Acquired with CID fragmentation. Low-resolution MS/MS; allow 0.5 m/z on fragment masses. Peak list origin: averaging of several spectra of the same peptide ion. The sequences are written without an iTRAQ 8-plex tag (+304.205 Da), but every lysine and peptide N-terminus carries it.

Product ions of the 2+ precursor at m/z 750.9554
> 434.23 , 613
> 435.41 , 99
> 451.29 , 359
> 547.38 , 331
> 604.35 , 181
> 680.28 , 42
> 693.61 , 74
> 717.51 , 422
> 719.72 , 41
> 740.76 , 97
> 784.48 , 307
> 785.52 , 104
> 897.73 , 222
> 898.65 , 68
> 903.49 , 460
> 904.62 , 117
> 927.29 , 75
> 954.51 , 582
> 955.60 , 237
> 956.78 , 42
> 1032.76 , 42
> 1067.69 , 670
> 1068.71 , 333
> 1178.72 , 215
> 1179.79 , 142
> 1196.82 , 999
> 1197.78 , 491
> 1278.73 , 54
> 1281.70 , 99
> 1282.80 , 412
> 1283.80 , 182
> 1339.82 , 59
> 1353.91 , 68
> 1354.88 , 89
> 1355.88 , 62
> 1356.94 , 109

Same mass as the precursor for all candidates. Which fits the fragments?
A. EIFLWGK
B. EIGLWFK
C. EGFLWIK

Answer: B
b and y ions that find a matching peak: 5 for A, 10 for B and 3 for C.

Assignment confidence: 0.99
Explained peaks: {"y6": 1067.69, "b1": 434.23, "y5": 954.51, "b5": 903.49, "b4": 717.51, "y1": 451.29, "y6 M+1": 1068.71, "b2": 547.38, "y3": 784.48, "y5 M+1": 955.60, "y4": 897.73, "b3": 604.35, "b5 M+1": 904.62, "y3 M+1": 785.52, "b1 M+1": 435.41, "y4 M+1": 898.65, "b6-H2O": 1032.76}